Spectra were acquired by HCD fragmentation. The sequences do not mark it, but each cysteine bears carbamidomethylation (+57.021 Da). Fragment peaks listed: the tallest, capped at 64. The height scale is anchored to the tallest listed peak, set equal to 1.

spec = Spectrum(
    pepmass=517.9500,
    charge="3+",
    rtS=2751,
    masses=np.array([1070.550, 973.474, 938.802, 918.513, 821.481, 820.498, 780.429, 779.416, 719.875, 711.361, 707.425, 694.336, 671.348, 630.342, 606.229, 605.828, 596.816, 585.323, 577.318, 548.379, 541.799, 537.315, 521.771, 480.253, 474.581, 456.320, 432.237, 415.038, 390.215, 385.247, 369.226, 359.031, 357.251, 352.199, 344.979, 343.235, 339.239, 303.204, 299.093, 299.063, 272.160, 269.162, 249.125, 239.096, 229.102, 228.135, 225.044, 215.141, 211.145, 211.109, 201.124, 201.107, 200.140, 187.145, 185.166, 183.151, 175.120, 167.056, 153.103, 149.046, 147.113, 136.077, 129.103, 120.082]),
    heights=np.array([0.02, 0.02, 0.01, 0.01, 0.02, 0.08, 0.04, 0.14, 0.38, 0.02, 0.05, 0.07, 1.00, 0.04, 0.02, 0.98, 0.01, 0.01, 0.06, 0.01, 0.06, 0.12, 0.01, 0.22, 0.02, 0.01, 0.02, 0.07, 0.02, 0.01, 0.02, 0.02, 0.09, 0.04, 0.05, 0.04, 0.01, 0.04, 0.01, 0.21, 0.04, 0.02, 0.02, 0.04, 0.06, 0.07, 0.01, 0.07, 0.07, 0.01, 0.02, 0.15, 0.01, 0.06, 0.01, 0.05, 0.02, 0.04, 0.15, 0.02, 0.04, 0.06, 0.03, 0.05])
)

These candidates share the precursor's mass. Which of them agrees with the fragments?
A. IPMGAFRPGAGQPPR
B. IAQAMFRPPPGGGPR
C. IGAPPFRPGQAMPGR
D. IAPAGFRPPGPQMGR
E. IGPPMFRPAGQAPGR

IPMGAFRPGAGQPPR, option A. Tally of matched b and y ions: 10 for A, 2 for B, 2 for C, 2 for D and 2 for E.

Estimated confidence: almost certain, 99%
Peak annotations:
120.082 imm(F)
175.120 y1
183.151 a2
201.107 internal PM-CO
211.145 b2
229.102 internal PM
352.199 y3-NH3
369.226 y3
390.215 y8++
432.237 internal GAFR
480.253 y14+++
541.799 y10++
577.318 y11++
605.828 y12++
671.348 y13++
711.361 y14-NH3++
719.875 y14++
779.416 y8